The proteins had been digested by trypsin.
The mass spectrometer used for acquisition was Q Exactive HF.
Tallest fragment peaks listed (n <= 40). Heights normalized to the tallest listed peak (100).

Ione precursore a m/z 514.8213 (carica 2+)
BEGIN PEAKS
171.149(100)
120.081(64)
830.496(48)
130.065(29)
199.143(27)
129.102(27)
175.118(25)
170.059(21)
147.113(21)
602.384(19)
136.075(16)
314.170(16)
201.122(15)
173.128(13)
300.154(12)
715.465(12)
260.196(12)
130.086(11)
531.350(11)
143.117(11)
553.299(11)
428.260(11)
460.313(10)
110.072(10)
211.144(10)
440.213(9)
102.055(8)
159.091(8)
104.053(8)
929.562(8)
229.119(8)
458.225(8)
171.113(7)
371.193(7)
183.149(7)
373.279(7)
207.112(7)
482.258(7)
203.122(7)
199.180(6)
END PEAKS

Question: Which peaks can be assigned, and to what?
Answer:
147.113: y1
260.196: y2
373.279: y3
460.313: y4
531.350: y5
602.384: y6
715.465: y7
830.496: y8
929.562: y9
199.143: b2
314.170: b3
129.102: y1-H2O
130.086: y1-NH3
171.149: a2
173.128: SL-CO internal
201.122: SL internal
229.119: DL internal
300.154: DLA internal
371.193: DLAA internal

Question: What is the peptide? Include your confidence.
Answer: VVDLAASLLK
Certainty: 99%